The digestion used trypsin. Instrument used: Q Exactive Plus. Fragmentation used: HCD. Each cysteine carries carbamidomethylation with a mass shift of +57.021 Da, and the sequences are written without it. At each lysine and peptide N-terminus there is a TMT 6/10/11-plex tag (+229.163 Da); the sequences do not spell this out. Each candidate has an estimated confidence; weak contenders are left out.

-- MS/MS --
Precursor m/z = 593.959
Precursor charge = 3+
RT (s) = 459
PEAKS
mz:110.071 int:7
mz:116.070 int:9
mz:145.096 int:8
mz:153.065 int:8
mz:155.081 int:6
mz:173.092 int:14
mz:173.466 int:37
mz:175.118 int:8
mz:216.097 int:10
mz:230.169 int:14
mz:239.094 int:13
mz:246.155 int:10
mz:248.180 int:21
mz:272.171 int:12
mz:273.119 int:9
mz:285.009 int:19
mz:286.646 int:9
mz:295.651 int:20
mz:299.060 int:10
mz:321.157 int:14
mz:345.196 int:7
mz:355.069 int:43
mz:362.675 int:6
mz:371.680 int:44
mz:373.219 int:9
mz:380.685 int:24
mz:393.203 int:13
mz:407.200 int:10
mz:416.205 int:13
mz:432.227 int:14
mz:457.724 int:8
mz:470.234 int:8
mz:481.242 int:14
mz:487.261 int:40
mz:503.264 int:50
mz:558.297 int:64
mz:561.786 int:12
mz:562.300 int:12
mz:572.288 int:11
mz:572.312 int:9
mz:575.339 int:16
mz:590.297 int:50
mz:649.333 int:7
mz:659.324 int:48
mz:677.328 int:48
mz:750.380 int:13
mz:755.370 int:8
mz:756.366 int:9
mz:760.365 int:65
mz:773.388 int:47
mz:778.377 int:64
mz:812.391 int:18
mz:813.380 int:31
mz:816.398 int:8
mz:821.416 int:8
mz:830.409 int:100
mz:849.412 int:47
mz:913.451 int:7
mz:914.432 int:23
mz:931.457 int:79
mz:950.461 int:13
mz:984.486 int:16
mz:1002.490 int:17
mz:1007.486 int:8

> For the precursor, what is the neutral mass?
1778.855 Da, obtained as 3 × (m/z − 1.00728).

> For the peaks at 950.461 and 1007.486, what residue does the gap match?
The spacing of 57.025 matches glycine (G), whose residue mass is 57.021.

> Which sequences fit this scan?
1) DSASSTATGNTANTRP (99%)

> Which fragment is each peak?
ion	m/z
y1	116.070
int TA-CO	145.096
int TA-H2O	155.081
int TA	173.092
int NT	216.097
tag ion	230.169
y2	272.171
int TGN	273.119
b1	345.196
y3	373.219
b2	432.227
y4-NH3	470.234
y4	487.261
b3	503.264
y5	558.297
a4	562.300
b4-H2O	572.288
b4	590.297
a5	649.333
b5-H2O	659.324
b5	677.328
a6	750.380
y7-H2O	755.370
y7-NH3	756.366
b6-H2O	760.365
y7	773.388
b6	778.377
y8-H2O	812.391
y8-NH3	813.380
a7	821.416
y8	830.409
b7	849.412
y9-H2O	913.451
y9-NH3	914.432
y9	931.457
b8	950.461
y10-H2O	984.486
y10	1002.490
b9	1007.486

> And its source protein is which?
GRIP domain-containing protein (CTHT_0013580, G0S1H1, Chaetomium thermophilum), residues 652 to 667.

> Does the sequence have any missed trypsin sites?
Missed cleavages: none.

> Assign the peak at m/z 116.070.
m/z 116.070: y1, the last residue (P), charge 1+.

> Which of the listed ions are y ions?
y1, y2, y3, y4, y5, y7, y8, y9 and y10.